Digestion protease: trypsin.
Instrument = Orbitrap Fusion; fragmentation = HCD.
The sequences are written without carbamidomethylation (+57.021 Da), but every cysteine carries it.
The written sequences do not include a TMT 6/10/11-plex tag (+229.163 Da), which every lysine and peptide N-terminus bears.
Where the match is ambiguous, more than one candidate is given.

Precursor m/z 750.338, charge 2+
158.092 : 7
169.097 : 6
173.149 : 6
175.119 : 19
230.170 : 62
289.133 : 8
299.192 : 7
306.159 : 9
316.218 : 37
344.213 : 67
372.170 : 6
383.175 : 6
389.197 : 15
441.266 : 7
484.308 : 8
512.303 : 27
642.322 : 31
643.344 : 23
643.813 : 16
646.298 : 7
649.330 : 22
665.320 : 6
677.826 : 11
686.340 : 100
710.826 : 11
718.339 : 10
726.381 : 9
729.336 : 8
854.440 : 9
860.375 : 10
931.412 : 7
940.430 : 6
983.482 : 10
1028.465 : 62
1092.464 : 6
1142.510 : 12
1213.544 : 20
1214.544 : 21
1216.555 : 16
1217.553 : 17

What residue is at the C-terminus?
R, that is, arginine.

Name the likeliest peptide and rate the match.
* NPAMM[Oxidation]QEM[Oxidation]MR	0.90
* NPAM[Oxidation]M[Oxidation]QEMMR	0.05

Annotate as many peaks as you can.
158.092 = y1-NH3, 175.119 = y1, 230.170 = cleaved tag, 289.133 = y2-NH3, 306.159 = y2, 316.218 = a1, 344.213 = b1, 389.197 = y3-CH4SO, 441.266 = b2, 484.308 = a3, 512.303 = b3, 643.344 = b4, 646.298 = y5-CH4SO, 718.339 = prec-CH4SO++, 726.381 = b5-CH4SO, 854.440 = b6-CH4SO, 983.482 = b7-CH4SO, 1092.464 = y9-CH4SO